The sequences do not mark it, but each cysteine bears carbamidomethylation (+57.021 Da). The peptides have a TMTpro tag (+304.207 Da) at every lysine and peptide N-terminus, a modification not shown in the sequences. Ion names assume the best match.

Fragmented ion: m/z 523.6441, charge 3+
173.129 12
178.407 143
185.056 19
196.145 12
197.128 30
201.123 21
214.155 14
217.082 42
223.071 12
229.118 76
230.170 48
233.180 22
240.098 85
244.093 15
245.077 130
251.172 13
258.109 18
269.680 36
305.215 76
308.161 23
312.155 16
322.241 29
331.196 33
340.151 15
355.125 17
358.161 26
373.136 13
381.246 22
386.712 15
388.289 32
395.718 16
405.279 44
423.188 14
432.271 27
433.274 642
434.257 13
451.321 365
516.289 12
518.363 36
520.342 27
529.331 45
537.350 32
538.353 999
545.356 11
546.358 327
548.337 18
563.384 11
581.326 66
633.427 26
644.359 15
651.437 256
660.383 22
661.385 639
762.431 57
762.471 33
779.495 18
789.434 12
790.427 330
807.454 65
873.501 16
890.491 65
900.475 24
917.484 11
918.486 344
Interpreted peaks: [(451.321, "y1 +K"), (538.353, "y2 +S"), (269.680, "y2²⁺"), (651.437, "y3 +L"), (779.495, "y4 +Q"), (433.274, "b1 +Q"), (546.358, "b2 +L"), (661.385, "b3 +D"), (790.427, "b4 +E"), (918.486, "b5 +Q"), (520.342, "y2-H2O"), (633.427, "y3-H2O"), (762.471, "y4-NH3"), (381.246, "y4-H2O²⁺"), (529.331, "b2-NH3"), (644.359, "b3-NH3"), (900.475, "b5-H2O"), (405.279, "a1"), (518.363, "a2"), (762.431, "a4"), (890.491, "a5"), (173.129, "internal LS-CO"), (201.123, "internal LS"), (217.082, "internal DE-CO"), (229.118, "internal LD"), (240.098, "internal EQ-H2O"), (245.077, "internal DE"), (258.109, "internal EQ"), (340.151, "internal LDE-H2O"), (355.125, "internal DEQ-H2O"), (358.161, "internal LDE"), (373.136, "internal DEQ"), (305.215, "cleaved tag")]
Interpretation: QLDEQLSK
Chance of being right: 99%
Error: +2.4 ppm | Share of listed intensity explained: 86% | Backbone bonds with an ion: 7 of 7 | From protein: Golgin subfamily A member 3 (GOLGA3, Q08378) | Species: Homo sapiens | Order not shown by the fragments: none

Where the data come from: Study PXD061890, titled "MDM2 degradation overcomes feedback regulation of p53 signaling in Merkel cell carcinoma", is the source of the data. The sample was obtained from Homo sapiens. Cleaved with trypsin. Fragmentation: HCD; instrument: Orbitrap Fusion Lumos.